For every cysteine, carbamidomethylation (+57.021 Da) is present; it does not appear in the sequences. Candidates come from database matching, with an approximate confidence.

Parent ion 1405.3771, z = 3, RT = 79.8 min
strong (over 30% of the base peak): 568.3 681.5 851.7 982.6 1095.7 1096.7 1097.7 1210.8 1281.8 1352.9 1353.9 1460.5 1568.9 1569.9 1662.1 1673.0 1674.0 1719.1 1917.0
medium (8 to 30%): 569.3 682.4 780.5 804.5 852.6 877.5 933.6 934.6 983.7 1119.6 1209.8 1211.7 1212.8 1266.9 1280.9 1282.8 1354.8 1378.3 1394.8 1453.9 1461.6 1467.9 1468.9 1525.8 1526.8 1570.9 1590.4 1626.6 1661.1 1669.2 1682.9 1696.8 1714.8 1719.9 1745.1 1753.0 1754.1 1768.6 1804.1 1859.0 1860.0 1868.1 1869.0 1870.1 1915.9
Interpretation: FMDVDAVDAAGTTPLRPYLAQ(deam)IDAITDAADLMAVLGAQHR
Estimated confidence: weak, 55%
Other possibilities: none in contention
Measured neutral mass: 4213.109 Da
Peak annotations:
  568.3 y5
  569.3 y5 isotope
  681.5 y6
  682.4 y6 isotope
  780.5 y7
  851.7 y8
  852.6 y8 isotope
  982.6 y9
  983.7 y9 isotope
  1095.7 y10
  1210.8 y11
  1211.7 y11 isotope
  1281.8 y12
  1282.8 y12 isotope
  1352.9 y13
  1353.9 y13 isotope
  1467.9 y14
  1468.9 y14 isotope
  1568.9 y15
  1569.9 y15 isotope
  1590.4 y30++
  1719.1 y33++
  1753.0 y17
  1754.1 y17 isotope
  1768.6 y34++
  1804.1 y35++
  1868.1 y18

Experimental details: The analysed material came from Cutibacterium granulosum DSM 20700. enzyme=trypsin. These are CID spectra acquired on Orbitrap Fusion Lumos. MS2 resolution: low (0.5 m/z tolerance).